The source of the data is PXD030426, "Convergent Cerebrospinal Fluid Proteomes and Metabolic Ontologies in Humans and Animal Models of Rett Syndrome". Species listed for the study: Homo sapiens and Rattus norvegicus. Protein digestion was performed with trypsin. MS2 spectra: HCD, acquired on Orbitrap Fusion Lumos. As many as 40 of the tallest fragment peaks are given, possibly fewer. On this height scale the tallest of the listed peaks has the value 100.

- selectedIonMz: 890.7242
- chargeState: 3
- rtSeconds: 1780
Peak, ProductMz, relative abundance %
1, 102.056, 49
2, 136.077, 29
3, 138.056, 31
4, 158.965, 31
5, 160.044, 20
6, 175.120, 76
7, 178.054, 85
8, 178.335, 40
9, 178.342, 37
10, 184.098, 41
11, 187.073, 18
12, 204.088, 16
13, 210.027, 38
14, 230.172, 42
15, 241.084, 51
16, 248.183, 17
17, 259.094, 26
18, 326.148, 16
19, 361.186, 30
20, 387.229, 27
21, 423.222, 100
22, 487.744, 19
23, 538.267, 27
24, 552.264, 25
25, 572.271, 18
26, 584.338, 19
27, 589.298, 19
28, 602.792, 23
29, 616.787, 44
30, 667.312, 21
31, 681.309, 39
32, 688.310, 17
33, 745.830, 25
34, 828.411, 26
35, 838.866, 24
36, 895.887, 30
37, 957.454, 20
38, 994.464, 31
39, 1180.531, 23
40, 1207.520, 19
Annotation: y1+ (175.120), y3+ (361.186), y4+ (589.298), y7+ (994.464), y9+ (1180.531), b5++ (423.222), b6++ (487.744), b7++ (552.264), b8++ (616.787), b9++ (681.309), b10++ (745.830), b12++ (838.866), b13++ (895.887), y4-NH3+ (572.271), b3-NH3+ (584.338), b5-NH3+ (828.411), b6-NH3+ (957.454), int. EG (187.073), int. EE-H2O (241.084), int. EE (259.094), Imm-E (102.056), Imm-Y (136.077), intact tag (230.172)
Interpretation: (+229.16)-SQREDEEEEEGENYQK(+100.02)GER
How sure: probable
Modifications: a TMT 6/10/11-plex tag on the N-terminus and succinylation on K16 | Molecular formula: C104[13C]4H165N30[15N]O48 | Calculated mass: 2669.1528 Da | Error: -0.8 ppm | Protein: Secretogranin-1 (CHGB, P05060) | Protein positions: 160-178 | Protein's organism: Homo sapiens